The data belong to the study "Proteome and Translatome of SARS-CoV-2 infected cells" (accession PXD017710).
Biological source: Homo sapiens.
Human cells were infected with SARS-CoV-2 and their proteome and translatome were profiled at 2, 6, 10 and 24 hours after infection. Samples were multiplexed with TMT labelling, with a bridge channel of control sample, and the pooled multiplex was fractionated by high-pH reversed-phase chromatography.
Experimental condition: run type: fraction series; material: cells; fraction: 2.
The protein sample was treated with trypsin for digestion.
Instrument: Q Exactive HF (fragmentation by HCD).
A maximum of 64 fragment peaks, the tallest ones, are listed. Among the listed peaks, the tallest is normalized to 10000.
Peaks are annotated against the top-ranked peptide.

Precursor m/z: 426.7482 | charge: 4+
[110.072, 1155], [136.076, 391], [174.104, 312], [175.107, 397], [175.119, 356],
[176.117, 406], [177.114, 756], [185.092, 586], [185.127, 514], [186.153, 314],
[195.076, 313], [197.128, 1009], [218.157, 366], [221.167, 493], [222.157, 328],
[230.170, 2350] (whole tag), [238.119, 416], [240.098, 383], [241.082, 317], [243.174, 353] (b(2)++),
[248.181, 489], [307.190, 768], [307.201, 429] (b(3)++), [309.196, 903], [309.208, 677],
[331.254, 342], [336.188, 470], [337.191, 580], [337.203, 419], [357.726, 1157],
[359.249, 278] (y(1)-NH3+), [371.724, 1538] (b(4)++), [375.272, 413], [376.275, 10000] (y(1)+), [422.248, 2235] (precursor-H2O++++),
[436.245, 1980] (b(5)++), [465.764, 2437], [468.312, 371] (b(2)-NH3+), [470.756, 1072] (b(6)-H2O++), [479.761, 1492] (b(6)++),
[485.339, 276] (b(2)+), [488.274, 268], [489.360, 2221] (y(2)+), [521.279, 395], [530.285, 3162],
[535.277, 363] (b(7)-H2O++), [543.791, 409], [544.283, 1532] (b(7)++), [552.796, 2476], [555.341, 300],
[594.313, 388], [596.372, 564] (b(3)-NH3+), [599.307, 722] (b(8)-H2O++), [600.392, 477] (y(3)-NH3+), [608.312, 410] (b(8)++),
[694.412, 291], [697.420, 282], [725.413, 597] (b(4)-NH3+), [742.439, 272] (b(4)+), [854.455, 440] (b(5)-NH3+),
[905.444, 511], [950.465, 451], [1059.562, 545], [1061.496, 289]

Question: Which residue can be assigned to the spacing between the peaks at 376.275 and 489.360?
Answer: With a residue mass of 113.084, leucine or isoleucine (L/I) matches the gap of 113.085.

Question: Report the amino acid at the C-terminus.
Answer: Lysine, i.e. K.

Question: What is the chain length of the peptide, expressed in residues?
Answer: It has 10 residues.

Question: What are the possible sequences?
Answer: [TMT6plex]-VRQEESEQIK[TMT6plex]
Match confidence: secure, 99%